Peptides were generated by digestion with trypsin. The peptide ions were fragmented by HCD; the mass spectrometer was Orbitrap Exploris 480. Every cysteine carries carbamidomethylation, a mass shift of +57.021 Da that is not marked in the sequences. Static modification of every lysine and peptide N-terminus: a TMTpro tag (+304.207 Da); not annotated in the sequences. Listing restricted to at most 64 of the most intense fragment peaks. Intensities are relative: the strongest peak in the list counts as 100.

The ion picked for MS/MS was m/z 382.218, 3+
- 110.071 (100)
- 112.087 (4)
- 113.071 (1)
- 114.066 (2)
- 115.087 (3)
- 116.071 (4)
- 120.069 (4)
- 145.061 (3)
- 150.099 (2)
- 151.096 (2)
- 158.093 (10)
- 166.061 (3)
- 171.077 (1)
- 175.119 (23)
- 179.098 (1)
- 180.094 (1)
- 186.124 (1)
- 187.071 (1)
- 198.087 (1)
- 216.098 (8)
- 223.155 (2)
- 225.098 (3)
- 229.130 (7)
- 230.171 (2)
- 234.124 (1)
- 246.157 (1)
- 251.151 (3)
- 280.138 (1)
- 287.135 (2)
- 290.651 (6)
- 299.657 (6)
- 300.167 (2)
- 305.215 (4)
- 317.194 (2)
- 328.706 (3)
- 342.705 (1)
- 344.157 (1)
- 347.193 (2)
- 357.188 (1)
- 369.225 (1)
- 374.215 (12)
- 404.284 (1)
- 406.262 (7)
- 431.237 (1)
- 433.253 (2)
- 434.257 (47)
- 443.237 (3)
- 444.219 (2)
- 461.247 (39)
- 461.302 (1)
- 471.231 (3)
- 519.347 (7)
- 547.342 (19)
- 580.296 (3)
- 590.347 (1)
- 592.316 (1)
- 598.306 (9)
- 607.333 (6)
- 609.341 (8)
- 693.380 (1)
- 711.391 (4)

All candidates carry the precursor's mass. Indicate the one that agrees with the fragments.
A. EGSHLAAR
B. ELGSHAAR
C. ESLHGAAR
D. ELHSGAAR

The answer is D. Number of matched b and y ions: 5 for A, 8 for B, 6 for C and 11 for D.

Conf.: 99%
What each peak is: imm. H = 110.071, imm. R-NH3 = 112.087, int(SG) = 145.061, y1-NH3 = 158.093, y1 = 175.119, y4-NH3²⁺ = 179.098, int(SGA-H2O) = 198.087, int(SGA) = 216.098, int(LH-CO) = 223.155, int(HS) = 225.098, y2-NH3 = 229.130, y2 = 246.157, int(LH) = 251.151, int(SGAA) = 287.135, y6-H2O²⁺ = 290.651, y6²⁺ = 299.657, y3-NH3 = 300.167, whole tag = 305.215, y3 = 317.194, b3²⁺ = 342.705, y7-H2O²⁺ = 347.193, y4-NH3 = 357.188, y4 = 374.215, a1 = 406.262, b1 = 434.257, y5-H2O = 443.237, y5-NH3 = 444.219, y5 = 461.247, a2 = 519.347, b2 = 547.342, y6-H2O = 580.296, y6 = 598.306, y7-H2O = 693.380, y7 = 711.391